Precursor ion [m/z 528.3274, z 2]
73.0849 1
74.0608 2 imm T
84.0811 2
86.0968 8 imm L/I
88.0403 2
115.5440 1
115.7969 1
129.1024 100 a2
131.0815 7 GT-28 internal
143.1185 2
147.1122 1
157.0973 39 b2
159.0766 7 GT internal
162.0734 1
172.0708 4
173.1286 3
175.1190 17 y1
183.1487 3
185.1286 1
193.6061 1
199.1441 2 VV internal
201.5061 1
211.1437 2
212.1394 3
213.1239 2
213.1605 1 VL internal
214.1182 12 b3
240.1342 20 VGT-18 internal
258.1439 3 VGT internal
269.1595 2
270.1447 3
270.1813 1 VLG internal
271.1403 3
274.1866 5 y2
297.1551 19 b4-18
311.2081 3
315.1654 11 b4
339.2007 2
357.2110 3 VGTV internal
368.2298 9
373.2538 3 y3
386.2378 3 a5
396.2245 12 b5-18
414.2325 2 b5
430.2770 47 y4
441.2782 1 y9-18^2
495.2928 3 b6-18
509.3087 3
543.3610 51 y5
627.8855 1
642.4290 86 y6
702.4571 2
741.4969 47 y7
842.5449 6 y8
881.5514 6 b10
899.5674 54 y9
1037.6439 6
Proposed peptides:
#1 GVGTVVLGVVR | very likely, 90%
Modified residues: none; Theoretical neutral mass: 1054.6499 Da; Matched intensity: 90%; Bonds covered: 9 of 10; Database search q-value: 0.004; Observed mass: 1054.640 Da; Order taken from the database: G1-V2

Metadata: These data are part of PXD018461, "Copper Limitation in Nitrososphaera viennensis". Taxonomy: Nitrososphaera viennensis EN76. Conditions of this sample: strain: EN76; material: cells; treatment: copper limitation (TETA chelator); time: 13 days; extract: TRIzol protein extract. Digestion: trypsin. The instrument was Q Exactive Plus. Fragment peaks have been charge-reduced to 1+ wherever their charge could be determined.